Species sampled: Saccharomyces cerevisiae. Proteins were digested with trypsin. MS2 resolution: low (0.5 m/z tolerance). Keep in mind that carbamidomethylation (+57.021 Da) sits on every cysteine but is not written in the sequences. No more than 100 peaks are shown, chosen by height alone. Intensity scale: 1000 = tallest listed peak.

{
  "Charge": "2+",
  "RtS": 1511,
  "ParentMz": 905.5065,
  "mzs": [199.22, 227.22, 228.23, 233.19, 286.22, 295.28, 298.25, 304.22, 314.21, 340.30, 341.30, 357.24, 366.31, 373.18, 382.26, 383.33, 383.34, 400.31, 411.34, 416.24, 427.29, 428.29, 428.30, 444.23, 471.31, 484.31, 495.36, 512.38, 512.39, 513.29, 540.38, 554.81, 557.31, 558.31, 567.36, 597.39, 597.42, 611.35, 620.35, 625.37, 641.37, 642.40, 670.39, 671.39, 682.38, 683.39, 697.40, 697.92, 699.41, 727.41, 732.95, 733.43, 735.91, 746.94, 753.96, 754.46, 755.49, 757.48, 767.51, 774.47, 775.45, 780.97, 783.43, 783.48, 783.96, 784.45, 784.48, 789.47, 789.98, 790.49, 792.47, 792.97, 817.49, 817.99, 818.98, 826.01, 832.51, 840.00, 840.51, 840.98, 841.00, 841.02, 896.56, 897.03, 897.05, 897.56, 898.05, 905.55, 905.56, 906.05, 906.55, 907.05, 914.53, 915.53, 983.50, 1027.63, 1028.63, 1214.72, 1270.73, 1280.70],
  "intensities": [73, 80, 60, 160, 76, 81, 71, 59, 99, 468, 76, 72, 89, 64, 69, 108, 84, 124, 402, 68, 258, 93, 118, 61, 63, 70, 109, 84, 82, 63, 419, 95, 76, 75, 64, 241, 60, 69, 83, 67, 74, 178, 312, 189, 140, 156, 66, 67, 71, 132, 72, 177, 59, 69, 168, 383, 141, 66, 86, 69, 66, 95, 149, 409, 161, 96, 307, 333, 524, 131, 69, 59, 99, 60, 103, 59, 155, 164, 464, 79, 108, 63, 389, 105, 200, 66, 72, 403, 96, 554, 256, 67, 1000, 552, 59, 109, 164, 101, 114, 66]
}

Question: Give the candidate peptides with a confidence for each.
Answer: ILIAEGWIPRDELATL - 0.99

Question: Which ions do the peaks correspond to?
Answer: y(2) = 233.19 | y(3) = 304.22 | y(7) = 817.49 | y(8) = 914.53 | y(9) = 1027.63 | y(11) = 1270.73 | y(13)²⁺ = 735.91 | y(14)²⁺ = 792.47 | b(2) = 227.22 | b(3) = 340.30 | b(4) = 411.34 | b(5) = 540.38 | b(6) = 597.39 | b(7) = 783.48 | b(13)²⁺ = 753.96 | b(14)²⁺ = 789.47 | y(3)-H2O = 286.22 | y(4)-NH3 = 400.31 | a(2) = 199.22 | a(4) = 383.33 | a(5) = 512.38 | b(15)²⁺ or y(15)-H2O²⁺ = 840.00 | y(8)+i = 915.53

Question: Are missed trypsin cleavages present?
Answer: The chain stayed uncut after R10, which makes 1.

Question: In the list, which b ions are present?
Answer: b2, b3, b4, b5, b6, b7, b13 and b14.

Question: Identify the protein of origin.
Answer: V-type proton ATPase subunit a, vacuolar isoform (VPH1, P32563), residues 334 to 349.